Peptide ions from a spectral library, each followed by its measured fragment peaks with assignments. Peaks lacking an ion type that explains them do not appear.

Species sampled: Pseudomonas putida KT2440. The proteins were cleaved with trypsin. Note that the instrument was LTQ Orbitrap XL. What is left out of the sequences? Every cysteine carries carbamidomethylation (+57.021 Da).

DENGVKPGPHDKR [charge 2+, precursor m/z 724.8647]
175.120		28 "y(1)"
303.215		100 "y(2)"
416.143		27 "b(4)"
467.766		2 "y(8) 2+"
487.220		8 "a(5)"
515.213		8 "b(5)"
602.830		23 "y(11) 2+"
667.349		16 "y(12) 2+"
715.867		13 "precursor-H2O 2+"
716.356		39 "precursor-NH3 2+"
806.430		86 "y(7)"
934.530		16 "y(8)"
1146.528		44 "b(11)"
Certainty: high

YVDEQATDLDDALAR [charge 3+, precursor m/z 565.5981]
136.075		60 "imm. Y"
175.118		37 "y(1)"
217.081		15 "TD internal"
235.144		51 "a(2)"
245.076		9 "DE internal"
246.155		16 "y(2)"
263.138		5 "b(2)"
359.240		21 "y(3)"
373.133		10 "DEQ internal"
430.275		49 "y(4)"
545.301		70 "y(5)"
660.330		100 "y(6)"
773.413		25 "y(7)"
888.443		29 "y(8)"
Certainty: high